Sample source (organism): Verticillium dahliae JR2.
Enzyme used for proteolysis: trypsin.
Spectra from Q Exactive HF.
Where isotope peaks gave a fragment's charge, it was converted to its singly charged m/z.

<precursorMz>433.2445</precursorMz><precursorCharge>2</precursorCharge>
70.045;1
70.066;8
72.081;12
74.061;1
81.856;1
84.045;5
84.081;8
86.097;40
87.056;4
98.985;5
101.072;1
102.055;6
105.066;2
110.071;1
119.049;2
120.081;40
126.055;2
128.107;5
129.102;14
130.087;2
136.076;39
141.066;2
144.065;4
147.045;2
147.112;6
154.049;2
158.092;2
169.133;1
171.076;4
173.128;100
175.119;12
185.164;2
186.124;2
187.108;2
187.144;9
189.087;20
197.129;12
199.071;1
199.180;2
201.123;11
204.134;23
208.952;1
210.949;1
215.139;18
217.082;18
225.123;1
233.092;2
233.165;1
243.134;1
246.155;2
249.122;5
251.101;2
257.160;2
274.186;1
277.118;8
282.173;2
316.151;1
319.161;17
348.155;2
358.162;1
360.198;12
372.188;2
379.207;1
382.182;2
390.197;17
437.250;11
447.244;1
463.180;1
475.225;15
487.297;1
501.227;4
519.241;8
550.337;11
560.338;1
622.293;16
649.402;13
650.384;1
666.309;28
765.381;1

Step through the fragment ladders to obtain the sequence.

The precursor, m/z 433.2445 with charge state 2+, has neutral mass 864.474 Da.

Series: y; read from: C-terminus; start: water plus a proton (19.018):
y1 175.119: +156.101 = R
y2 274.186: +99.067 = V
y3 437.250: +163.064 = Y
y4 550.337: +113.087 = L/I
y5 649.402: +99.065 = V
Last y ion to whole peptide (MH+): 216.08 = a gap (could be D + T, or E + S, in either order)

For the b series, read from the N-terminus and start from a proton (1.007):
b2 217.082: +216.075 = a gap (could be D + T, or E + S, in either order)
b3 316.151: +99.069 = V

Together the steps give [216.075 Da]VLYVR, with each open stretch written as its mass. Read L as L or I.

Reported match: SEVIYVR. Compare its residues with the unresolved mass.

SE accounts for the 216.075 gap (calc. 216.075).
The whole peptide comes to 864.471 Da, against 864.474 measured.

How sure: 98%
Explained peaks: 86.097 is immonium L/I; 136.076 is immonium Y; 189.087 is a2; 217.082 is b2; 649.402 is y5; 175.119 is y1; 72.081 is immonium V; 437.250 is y3; 550.337 is y4; 102.055 is immonium E; 84.045 is immonium E-H2O; 257.160 is y2-NH3; 158.092 is y1-NH3; 316.151 is b3; 274.186 is y2; 199.071 is b2-H2O